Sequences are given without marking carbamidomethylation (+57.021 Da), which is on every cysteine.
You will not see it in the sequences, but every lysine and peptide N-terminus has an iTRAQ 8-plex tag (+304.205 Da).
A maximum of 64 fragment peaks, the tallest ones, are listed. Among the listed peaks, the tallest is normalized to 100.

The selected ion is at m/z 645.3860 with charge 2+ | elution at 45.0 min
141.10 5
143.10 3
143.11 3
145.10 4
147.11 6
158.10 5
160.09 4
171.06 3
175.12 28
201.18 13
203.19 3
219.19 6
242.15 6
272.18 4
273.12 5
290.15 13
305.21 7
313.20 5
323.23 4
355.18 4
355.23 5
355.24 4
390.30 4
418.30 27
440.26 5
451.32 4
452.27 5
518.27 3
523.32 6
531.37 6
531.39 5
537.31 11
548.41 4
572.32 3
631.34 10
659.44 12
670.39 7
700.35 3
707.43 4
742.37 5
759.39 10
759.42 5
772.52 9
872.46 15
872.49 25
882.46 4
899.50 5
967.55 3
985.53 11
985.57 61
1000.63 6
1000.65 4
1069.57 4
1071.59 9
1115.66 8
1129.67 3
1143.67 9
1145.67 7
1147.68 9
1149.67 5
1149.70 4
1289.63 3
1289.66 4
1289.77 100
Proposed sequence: LLQLVEDR (confident, 99%)
Formula: C50[13C]7H100N15[15N]O17
Monoisotopic mass: 1288.7658 Da
Precursor error: -6.4 ppm
Intensity explained: 47%
Backbone bonds with an ion: 6 of 7
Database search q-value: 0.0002
Protein: Probable ATP-dependent RNA helicase DDX5 (Ddx5, Q61656)
Location: 471-478
Species: Mus musculus
Neutral mass: 1288.757 Da
Order not shown by the fragments: V5-E6
Peak assignments: [(1289.77, "prec"), (175.12, "y1"), (418.30, "b1"), (872.49, "y7"), (290.15, "y2"), (659.44, "b3"), (631.34, "y5"), (759.39, "y6"), (772.52, "b4"), (1115.66, "b7"), (305.21, "intact tag"), (1000.63, "b6"), (531.39, "b2"), (273.12, "y2-NH3"), (742.37, "y6-NH3"), (390.30, "a1")]

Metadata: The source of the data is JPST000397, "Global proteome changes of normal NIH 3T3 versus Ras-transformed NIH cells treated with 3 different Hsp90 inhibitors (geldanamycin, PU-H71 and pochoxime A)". Sample: Mus musculus. Sample details: material: cultured fibroblast cells; time: 24 h treatment; medium: DMEM with 10% fetal bovine serum; mixed in run: normal NIH-3T3 and Ras-transformed NIH-3T3 cells treated with vehicle (DMSO), geldanamycin, PU-H71 or pochoxime A. Proteolysis: trypsin. Acquired on TripleTOF 5600.